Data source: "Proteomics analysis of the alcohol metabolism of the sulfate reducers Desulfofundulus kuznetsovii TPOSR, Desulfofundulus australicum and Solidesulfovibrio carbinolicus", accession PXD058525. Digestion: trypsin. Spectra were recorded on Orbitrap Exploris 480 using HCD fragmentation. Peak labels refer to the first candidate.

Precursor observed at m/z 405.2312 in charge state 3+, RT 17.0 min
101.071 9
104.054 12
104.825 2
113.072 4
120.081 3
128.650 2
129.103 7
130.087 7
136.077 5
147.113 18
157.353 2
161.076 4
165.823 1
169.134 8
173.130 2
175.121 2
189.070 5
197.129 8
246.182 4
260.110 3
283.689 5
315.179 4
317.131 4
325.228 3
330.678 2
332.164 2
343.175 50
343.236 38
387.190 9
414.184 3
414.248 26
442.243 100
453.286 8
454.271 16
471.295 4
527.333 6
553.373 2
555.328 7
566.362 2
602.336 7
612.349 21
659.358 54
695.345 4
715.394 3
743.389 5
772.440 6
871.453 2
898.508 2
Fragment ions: 101.071 [Imm-Q] | 104.054 [Imm-M] | 129.103 [y1-H2O] | 130.087 [y1-NH3] | 147.113 [y1] | 161.076 [internal-GM-CO] | 169.134 [internal-PV-CO] | 189.070 [internal-GM] | 197.129 [internal-PV] | 246.182 [y2] | 260.110 [internal-MQ] | 315.179 [a3] | 317.131 [internal-GMQ] | 325.228 [y3-H2O] | 343.175 [b3] | 343.236 [y3] | 414.184 [internal-GMQP] | 414.248 [a4] | 442.243 [b4] | 453.286 [y4-H2O] | 454.271 [y4-NH3] | 471.295 [y4] | 527.333 [a5] | 555.328 [b5] | 602.336 [y5] | 612.349 [b6] | 659.358 [y6] | 715.394 [a7] | 743.389 [b7] | 772.440 [y7] | 871.453 [b8]
Call: RGEVLGMQPVK, 99%
Modified residues: none
Elemental formula: C52H92N16O15S
Monoisotopic mass: 1212.6649 Da
Explained intensity: 90%
Backbone bonds with an ion: 8 of 10
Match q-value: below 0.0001
Protein match: 4Fe-4S ferredoxin (C3Y92_15350, A0A4P6HQR9)
Measured neutral mass: 1212.672 Da
Stretches of unproven order: R1-E3